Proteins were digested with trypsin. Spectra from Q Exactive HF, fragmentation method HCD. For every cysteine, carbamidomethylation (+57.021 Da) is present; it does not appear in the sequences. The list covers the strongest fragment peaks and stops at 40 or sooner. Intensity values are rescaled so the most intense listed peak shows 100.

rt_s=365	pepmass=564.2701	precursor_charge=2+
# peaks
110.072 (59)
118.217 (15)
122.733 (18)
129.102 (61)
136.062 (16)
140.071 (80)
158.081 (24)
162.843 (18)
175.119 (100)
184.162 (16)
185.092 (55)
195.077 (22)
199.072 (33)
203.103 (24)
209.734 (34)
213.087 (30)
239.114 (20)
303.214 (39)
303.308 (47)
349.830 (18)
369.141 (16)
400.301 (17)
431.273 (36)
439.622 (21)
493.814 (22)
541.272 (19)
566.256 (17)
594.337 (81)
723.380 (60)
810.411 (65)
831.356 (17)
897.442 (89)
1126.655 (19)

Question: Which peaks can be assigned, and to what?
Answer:
- y(1), 175.12
- y(2), 303.21
- y(3), 431.27
- y(4), 594.34
- y(5), 723.38
- y(6), 810.41
- y(7), 897.44
- b(2)-H2O, 213.09
- a(2), 203.10

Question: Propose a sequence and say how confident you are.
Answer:
  ETSSEYQKR - almost certain

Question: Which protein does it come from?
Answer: Histamine N-methyltransferase (Hnmt, Q91VF2), residues 118 to 126.

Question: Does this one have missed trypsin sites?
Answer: Count: 1. Location: after K8.

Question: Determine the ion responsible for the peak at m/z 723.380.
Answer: You are looking at y(5) at m/z 723.380, which corresponds to the last 5 residues (EYQKR), charge 1+.

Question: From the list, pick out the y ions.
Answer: y1, y2, y3, y4, y5, y6 and y7.